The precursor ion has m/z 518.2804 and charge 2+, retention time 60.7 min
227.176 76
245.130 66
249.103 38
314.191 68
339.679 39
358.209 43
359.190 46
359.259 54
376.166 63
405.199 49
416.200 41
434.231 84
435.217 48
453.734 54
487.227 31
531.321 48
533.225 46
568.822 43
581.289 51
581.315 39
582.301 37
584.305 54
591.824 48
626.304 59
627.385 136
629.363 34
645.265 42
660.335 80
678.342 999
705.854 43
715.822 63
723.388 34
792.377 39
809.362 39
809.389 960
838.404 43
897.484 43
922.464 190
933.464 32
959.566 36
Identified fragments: y6 (678.342) | y7 (809.389) | y8 (922.464) | y4 (434.231) | y6-18 (660.335) | b2 (227.176) | internal-LM (245.130) | y5 (581.289) | y7^2 (405.199) | y3-18 (359.190) | b3 (358.209) | y6^2 (339.679)
Potential peptides:
1. ILMPFGTEK [99%]
Explained intensity: 66% | Order taken from the database: G6-K9

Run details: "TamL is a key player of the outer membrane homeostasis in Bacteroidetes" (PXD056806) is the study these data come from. The sample is from Flavobacterium johnsoniae. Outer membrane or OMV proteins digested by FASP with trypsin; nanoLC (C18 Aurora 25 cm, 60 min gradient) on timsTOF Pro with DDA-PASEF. Recorded for this sample: medium: CYE medium. Enzymatic digestion was performed using trypsin. Recorded on timsTOF Pro.